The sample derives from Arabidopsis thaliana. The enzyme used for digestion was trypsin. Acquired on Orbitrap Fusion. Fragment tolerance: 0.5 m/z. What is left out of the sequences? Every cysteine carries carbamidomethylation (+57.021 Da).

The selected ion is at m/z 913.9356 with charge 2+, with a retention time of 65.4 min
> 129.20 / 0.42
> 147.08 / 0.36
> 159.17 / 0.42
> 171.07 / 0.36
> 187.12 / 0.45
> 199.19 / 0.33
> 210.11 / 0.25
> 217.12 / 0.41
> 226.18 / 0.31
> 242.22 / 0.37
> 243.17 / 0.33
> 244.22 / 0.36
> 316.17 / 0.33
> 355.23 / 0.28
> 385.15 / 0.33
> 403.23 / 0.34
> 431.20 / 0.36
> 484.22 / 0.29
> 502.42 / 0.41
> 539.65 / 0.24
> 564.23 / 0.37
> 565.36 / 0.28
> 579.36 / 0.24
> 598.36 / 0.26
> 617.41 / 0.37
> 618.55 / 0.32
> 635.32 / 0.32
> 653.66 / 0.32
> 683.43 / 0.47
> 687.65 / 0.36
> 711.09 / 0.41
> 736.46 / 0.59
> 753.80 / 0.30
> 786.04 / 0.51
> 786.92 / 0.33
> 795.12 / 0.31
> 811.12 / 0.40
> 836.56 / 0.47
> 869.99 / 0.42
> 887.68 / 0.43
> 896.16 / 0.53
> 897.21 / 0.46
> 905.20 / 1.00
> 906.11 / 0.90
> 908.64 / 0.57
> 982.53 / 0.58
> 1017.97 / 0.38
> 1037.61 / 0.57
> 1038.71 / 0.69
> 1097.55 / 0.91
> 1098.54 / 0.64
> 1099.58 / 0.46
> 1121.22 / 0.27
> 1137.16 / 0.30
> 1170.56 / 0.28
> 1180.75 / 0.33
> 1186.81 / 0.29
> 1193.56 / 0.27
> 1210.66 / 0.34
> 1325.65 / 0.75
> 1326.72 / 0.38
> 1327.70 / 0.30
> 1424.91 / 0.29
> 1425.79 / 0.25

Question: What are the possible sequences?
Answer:
1. SVSEVDIDFVTASDSQK: firm

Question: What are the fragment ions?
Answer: 147.08: y1 | 159.17: a2 | 187.12: b2 | 403.23: b4 | 484.22: b5-H2O | 502.42: b5 | 564.23: y5 | 617.41: b6 | 635.32: y6 | 736.46: y7 | 905.20: precursor-H2O²⁺ | 982.53: y9 | 1097.55: y10 | 1098.54: y10+i | 1193.56: y11-NH3 | 1210.66: y11 | 1325.65: y12 | 1326.72: y12+i | 1424.91: y13 | 1425.79: y13+i

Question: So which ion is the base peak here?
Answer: m/z 905.20 represents precursor-H2O²⁺, namely the whole peptide after loss of water.

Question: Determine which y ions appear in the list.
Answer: y1, y5, y6, y7, y9, y10, y11, y12 and y13.